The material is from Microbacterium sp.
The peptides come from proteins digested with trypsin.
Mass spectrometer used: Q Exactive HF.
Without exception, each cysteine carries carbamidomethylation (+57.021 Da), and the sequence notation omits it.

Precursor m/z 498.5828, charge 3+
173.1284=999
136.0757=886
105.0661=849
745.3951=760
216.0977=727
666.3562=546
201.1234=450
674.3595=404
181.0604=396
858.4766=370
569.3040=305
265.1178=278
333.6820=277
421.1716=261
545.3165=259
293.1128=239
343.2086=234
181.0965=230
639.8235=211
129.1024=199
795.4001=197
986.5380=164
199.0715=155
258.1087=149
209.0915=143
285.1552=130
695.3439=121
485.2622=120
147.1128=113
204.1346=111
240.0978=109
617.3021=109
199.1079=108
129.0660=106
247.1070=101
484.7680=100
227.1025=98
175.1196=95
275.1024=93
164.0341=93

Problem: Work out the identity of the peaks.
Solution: 147.1128 = y1 +K; 545.3165 = y4 +QNR; 674.3595 = y5 +E; 745.3951 = y6 +A; 858.4766 = y7 +L; 986.5380 = y8 +Q; 639.8235 = y10^2 +YE; 216.0977 = b2 +SQ; 129.1024 = y1-18; 484.7680 = y8-18^2; 485.2622 = y8-17^2; 695.3439 = y11-17^2; 199.0715 = b2-17; 421.1716 = QYE internal; 136.0757 = immonium Y

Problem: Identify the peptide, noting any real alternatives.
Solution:
1. SQYEQLAEQNRK [99%]

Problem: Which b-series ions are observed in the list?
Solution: b2.